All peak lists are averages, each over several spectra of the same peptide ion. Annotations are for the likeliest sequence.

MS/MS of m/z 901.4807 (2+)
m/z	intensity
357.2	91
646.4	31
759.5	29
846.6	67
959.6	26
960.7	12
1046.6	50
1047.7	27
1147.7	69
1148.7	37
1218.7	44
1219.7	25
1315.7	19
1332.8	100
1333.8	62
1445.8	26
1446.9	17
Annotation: 646.4 is y5, 759.5 is y6, 846.6 is y7, 959.6 is y8, 1046.6 is y9, 1147.7 is y10, 1218.7 is y11, 1332.8 is y12, 1445.8 is y13, 357.2 is b3, 1315.7 is y12-NH3, 960.7 is y8 iso1, 1047.7 is y9 iso1, 1148.7 is y10 iso1, 1219.7 is y11 iso1, 1333.8 is y12 iso1, 1446.9 is y13 iso1
Interpretation: ENLINATSISLEQLEK (99%)
Modified residues: none
Chemical formula: C77H132N20O29
Bonds covered: 9 of 15
Protein: ATP synthase subunit b, chloroplastic (atpF, P48186)
Species: Zea mays
Order taken from the database: E1-L3, E12-K16

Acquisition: Source organism: Zea mays. MS/MS fragmentation: HCD. The fragment scans are low resolution (about ±0.5 m/z).